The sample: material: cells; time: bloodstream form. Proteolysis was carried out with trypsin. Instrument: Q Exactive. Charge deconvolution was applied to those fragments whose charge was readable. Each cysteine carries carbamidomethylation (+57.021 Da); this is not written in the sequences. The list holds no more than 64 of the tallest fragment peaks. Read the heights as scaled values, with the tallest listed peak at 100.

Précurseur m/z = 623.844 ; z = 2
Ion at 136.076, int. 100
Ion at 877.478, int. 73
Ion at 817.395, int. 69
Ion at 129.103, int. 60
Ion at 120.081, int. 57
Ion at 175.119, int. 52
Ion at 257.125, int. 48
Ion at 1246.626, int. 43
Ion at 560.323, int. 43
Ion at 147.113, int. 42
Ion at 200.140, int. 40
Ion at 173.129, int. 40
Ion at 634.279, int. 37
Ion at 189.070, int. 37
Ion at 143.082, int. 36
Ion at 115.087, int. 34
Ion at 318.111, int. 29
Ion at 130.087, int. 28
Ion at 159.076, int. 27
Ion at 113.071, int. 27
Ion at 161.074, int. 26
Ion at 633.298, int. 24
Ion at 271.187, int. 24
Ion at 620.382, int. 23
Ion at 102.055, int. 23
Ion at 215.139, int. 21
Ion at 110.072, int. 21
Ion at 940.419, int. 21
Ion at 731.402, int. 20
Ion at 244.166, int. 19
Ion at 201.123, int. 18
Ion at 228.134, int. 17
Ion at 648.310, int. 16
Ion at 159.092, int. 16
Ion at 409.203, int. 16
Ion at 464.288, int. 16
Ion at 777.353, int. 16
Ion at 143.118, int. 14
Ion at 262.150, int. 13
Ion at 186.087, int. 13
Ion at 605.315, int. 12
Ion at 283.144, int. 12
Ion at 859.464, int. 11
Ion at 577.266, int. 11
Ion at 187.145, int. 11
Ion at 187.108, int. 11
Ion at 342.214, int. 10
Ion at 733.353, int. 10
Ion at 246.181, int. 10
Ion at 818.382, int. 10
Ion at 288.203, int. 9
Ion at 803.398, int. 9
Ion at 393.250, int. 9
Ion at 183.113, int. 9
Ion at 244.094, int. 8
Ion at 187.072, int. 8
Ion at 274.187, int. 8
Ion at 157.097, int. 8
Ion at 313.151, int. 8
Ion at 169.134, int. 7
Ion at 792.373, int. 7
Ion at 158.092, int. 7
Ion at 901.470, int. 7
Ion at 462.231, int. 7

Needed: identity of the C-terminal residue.
Lysine, K.

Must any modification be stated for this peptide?
None.

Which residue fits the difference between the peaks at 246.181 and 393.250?
A residue mass of 147.068, that of phenylalanine (F), matches the observed gap of 147.069.

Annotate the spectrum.
147.113 y1 | 246.181 y2 | 393.250 y3 | 464.288 y4 | 620.382 y6 | 877.478 y8 | 143.082 b2 | 257.125 b3 | 129.103 y1-H2O | 130.087 y1-NH3 | 731.402 y7-NH3 | 859.464 y8-H2O | 115.087 a2 | 228.134 internal GVA | 102.055 Imm-E | 120.081 Imm-F

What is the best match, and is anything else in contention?
AANIEQGVAFVK [0.99]

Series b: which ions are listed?
b2 and b3.

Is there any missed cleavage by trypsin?
Missed sites: 0.